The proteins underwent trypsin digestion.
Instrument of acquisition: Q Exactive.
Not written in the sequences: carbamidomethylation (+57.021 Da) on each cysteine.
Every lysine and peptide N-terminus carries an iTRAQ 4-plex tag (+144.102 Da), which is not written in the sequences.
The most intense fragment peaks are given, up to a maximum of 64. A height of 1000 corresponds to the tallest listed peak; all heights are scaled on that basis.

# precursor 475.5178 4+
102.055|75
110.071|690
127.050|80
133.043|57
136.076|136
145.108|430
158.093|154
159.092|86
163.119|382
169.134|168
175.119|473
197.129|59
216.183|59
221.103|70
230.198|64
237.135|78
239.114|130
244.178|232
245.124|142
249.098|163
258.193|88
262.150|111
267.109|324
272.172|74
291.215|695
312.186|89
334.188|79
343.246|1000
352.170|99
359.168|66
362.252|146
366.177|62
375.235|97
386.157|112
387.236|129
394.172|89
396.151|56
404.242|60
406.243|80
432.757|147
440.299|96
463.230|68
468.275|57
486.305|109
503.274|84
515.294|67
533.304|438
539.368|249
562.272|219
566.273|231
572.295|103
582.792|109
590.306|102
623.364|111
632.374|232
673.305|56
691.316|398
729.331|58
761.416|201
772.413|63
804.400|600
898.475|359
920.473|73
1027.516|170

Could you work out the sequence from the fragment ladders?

Precursor: m/z 475.5178; charge: 4+; neutral mass: 1898.042 Da.

With water plus a proton (19.018) as the starting point, the y ladder from the C-terminus reads:
y1 175.119: +156.101 = R
y2 262.150: +87.031 = S
y3 375.235: +113.085 = L/I
y5 533.304: +158.069 = perhaps A + S, or G + T (order unknown)
y6 632.374: +99.070 = V
y7 761.416: +129.042 = E
y8 898.475: +137.059 = H
y9 1027.516: +129.041 = E
Mass difference, last y ion to MH+: 871.53 = unidentified residues

The b series goes from the N-terminus, and its starting value is a proton (1.007):
b1 244.178: +243.171 = V with the terminal +144.10
b2 343.246: +99.068 = V
b3 440.299: +97.053 = P
b4 539.368: +99.069 = V

Between the cleavages of b 539.368 and y 1027.516, by the precursor mass: 333.17 = unidentified residues

Putting the steps together: VVPV[333.17 Da]EHEV[158.069 Da]LSR. This is not a full sequence. L is written for L/I.

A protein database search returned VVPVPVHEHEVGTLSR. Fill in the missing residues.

333.17: PVH, 333.180 by calculation
158.069: GT, 158.069 by calculation
Calculated mass 1898.050 Da; observed 1898.042 Da.

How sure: high, 99%
Peak assignments:
b2	343.246
immonium H	110.071
y1	175.119
y5	533.304
intact tag	145.108
y8	898.475
int(HE)	267.109
b4	539.368
y6	632.374
b1	244.178
y7	761.416
y9	1027.516
int(VP-CO)	169.134
int(HE-H2O)	249.098
y1-NH3	158.093
y2-NH3	245.124
int(HE-CO)	239.114
y2	262.150
y10++	582.792
y3	375.235
b3	440.299
int(PVH)	334.188
int(VH)	237.135
immonium E	102.055
int(PVHE)	463.230
y5-H2O	515.294
int(VHE)	366.177
int(VP)	197.129
a1	216.183
int(PVHEHE)	729.331
int(EHE)	396.151